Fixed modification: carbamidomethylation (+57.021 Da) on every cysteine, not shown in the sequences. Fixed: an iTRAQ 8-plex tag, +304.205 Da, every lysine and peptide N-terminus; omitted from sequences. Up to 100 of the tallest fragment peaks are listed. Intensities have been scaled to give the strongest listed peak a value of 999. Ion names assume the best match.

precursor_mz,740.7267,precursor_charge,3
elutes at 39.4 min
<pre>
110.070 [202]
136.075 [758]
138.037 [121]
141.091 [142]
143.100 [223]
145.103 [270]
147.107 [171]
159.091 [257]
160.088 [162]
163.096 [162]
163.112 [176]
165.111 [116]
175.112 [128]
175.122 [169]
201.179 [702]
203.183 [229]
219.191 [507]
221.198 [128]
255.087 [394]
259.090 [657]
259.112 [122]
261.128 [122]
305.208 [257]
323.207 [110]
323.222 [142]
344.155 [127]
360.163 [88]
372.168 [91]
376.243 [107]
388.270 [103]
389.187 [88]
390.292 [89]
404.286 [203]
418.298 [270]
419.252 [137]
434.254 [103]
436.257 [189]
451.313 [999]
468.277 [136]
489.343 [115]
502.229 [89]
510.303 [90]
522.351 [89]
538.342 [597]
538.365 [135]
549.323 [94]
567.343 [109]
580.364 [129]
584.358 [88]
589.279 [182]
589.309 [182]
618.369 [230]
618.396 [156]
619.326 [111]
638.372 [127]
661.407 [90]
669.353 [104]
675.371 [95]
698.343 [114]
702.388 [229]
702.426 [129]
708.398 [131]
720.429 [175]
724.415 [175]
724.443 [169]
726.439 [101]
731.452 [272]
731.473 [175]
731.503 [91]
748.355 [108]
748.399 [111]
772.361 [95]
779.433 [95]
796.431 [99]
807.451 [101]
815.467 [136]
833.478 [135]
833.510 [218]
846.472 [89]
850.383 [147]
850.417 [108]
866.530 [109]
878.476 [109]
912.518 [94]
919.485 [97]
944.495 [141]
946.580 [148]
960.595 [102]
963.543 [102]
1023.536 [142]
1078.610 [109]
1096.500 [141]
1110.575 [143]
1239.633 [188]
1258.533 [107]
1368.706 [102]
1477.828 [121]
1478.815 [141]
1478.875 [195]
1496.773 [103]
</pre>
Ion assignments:
136.075	Imm-Y
159.091	Imm-W
418.298	b1
451.313	y1
489.343	b2
538.342	y2
618.369	b3
724.443	y3
731.452	b4
1110.575	y6
1239.633	b8
1368.706	b9
Leading candidate: LAELYESEEQWSK
ID confidence: 99%
Runners-up: -
Monoisotopic mass: 2219.1571 Da
Share of listed intensity explained: 23%
Organism: Arachis hypogaea
Neutral mass: 2219.158 Da
Order taken from the database: Y5-S7

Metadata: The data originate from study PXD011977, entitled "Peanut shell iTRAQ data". The biological material was derived from Arachis hypogaea. Sample conditions: run type: fraction series; material: shell; extract: high-pH reversed-phase peptide fraction; itraq channels: mixed treatment conditions. The protease here was trypsin. Which instrument? TripleTOF 5600.